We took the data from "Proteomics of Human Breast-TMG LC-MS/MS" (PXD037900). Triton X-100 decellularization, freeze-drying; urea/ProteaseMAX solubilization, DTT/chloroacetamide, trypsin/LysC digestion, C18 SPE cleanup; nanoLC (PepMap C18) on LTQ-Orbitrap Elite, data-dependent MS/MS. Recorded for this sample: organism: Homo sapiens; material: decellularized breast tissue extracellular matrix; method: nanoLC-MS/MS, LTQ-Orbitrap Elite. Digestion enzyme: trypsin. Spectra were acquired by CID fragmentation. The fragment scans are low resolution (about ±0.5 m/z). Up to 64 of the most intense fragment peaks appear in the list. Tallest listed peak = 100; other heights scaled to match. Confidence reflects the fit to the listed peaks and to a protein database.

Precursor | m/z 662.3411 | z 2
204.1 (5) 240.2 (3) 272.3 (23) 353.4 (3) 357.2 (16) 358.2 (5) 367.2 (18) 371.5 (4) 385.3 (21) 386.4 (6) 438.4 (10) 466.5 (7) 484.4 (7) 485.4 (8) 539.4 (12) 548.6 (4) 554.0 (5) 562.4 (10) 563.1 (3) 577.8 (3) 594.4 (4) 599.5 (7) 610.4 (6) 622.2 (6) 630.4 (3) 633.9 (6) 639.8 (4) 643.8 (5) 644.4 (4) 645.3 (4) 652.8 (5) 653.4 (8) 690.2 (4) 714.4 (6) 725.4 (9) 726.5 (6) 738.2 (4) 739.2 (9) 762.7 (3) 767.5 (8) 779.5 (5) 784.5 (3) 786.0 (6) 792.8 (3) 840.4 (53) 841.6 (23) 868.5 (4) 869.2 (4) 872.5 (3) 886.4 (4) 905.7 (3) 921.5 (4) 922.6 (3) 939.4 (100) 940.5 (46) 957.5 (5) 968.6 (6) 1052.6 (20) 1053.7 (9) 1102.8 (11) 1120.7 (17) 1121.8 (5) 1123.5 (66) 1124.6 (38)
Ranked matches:
  TVAIVDDATAYGK, probability 0.99
Modifications: none; Calculated monoisotopic mass: 1322.6718 Da; Precursor error: -3.1 ppm; Measured neutral mass: 1322.668 Da; Order taken from the database: T1-V2, G12-K13
Ion assignments: 939.4: y9, 1123.5: y11, 840.4: y8, 940.5: y9 13C, 1124.6: y11 13C, 841.6: y8 13C, 272.3: b3, 385.3: b4, 1052.6: y10, 367.2: y3 or b4-H2O, 1120.7: b11, 357.2: a4, 539.4: y5, 562.4: y11 2+, 438.4: y4, 1053.7: y10 13C, 725.4: y7, 767.5: b8-H2O, 653.4: precursor-H2O 2+, 599.5: b6, 484.4: b5, 610.4: y6, 386.4: b4 13C, 714.4: b7, 204.1: y2, 957.5: b10, 1121.8: b11 13C, 868.5: b9-H2O, 886.4: b9, 921.5: y9-H2O